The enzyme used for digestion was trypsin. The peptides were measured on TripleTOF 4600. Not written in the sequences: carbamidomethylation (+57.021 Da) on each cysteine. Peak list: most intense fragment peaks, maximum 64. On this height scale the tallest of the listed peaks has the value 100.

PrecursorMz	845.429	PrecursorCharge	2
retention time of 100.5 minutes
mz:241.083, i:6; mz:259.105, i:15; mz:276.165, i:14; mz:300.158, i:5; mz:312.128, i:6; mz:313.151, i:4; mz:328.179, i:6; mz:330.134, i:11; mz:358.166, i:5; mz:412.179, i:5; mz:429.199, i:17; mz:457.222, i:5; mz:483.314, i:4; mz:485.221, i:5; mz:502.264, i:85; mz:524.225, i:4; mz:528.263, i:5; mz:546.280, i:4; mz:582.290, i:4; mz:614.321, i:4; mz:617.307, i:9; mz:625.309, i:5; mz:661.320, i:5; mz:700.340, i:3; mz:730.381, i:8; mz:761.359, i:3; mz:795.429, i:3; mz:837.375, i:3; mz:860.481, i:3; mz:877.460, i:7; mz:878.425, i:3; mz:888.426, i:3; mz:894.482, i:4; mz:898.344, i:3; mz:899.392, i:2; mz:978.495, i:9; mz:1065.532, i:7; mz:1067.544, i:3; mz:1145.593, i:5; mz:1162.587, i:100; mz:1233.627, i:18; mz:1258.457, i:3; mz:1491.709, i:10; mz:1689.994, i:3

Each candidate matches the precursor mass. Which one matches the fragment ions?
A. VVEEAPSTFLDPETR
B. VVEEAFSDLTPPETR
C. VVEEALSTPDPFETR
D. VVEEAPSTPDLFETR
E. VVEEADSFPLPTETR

Option A: VVEEAPSTFLDPETR. Tally of matched b and y ions: 12 for A, 8 for B, 7 for C, 10 for D and 7 for E.

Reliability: 0.99
Marked peaks: 276.165 = y2; 330.134 = int. EEA; 429.199 = int. VEEA; 457.222 = b4; 502.264 = y4; 528.263 = b5; 617.307 = y11^2; 625.309 = b6; 661.320 = int. PSTFLD; 730.381 = y6; 877.460 = y7; 978.495 = y8; 1065.532 = y9; 1162.587 = y10; 1233.627 = y11; 1491.709 = y13